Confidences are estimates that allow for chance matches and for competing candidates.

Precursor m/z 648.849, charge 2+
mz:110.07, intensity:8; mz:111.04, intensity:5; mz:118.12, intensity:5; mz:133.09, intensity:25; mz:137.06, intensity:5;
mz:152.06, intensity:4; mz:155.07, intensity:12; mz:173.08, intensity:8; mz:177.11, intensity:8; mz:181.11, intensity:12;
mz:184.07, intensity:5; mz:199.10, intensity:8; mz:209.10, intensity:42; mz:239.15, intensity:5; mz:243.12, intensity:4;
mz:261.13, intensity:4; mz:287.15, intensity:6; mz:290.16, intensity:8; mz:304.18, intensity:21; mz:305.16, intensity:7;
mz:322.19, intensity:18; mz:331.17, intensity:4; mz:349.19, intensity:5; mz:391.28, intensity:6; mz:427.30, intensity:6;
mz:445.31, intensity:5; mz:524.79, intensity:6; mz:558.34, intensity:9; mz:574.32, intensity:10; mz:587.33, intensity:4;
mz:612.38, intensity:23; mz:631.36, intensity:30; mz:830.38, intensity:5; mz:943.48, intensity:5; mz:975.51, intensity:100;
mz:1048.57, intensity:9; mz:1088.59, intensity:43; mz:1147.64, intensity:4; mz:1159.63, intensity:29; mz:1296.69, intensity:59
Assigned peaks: 975.51 y(8); 1088.59 y(9); 1159.63 y(10); 209.10 b(2); 322.19 b(3); 1048.57 b(9); 524.79 b(9)^2+; 1147.64 b(10); 574.32 b(10)^2+; 304.18 b(3)-H2O; 181.11 a(2); 1296.69 precursor; 331.17 internal-RSS; 110.07 immonium H
Assignment: HAIPLRSSWVM (confident, 99%)
Molecular formula: C59H93N17O14S; Calculated monoisotopic mass: 1295.6809 Da; Matched intensity: 63%; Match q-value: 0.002; Observed mass: 1295.683 Da

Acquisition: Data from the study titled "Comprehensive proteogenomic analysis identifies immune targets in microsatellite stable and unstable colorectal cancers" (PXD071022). Sample origin: Homo sapiens. The experiment did not involve protease digestion of the sample. Instrument: Orbitrap Ascend.